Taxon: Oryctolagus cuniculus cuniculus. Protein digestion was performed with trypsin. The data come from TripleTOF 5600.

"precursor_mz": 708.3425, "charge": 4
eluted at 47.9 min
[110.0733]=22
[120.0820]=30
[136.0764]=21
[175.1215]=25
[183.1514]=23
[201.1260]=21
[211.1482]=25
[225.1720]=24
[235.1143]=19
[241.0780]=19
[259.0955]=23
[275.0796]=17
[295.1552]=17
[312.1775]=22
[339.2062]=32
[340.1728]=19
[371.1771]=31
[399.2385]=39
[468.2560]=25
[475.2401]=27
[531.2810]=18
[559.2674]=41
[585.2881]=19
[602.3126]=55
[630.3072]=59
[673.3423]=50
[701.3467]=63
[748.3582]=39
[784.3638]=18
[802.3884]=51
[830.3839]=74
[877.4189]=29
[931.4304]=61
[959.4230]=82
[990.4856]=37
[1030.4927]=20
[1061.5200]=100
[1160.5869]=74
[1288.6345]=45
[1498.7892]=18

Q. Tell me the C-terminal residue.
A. R (arginine).

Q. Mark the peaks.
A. 175.12 y1 +R, 312.18 y2 +H, 475.24 y3 +Y, 748.36 y5 +C(cam)L, 990.49 y7 +LE, 1061.52 y8 +A, 1160.59 y9 +V, 1288.63 y10 +Q, 1498.79 y12 +PL, 399.24 b3 +RLE, 559.27 b4 +C(cam), 630.31 b5 +A, 701.35 b6 +A, 830.38 b7 +E, 959.42 b8 +E, 295.16 y2-NH3, 602.31 a5, 673.34 a6, 802.39 a7, 931.43 a8, 259.10 internal-EE, 275.08 internal-NC(cam), 339.21 internal-PLQ, 371.18 internal-C(cam)PL, 110.07 H immonium, 136.08 Y immonium

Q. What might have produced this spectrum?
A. RLEC(cam)AAEEVNC(cam)PLQVALEC(cam)LYHR
Chance of being right: 99%

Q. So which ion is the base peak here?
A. Identity of m/z 1061.5200: y8 - the last 8 residues (ALECLYHR), charge 1+.

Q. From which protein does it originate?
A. Tektin (TEKT5, G1SES1), residues 178 to 200.

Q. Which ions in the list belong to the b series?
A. b3, b4, b5, b6, b7 and b8.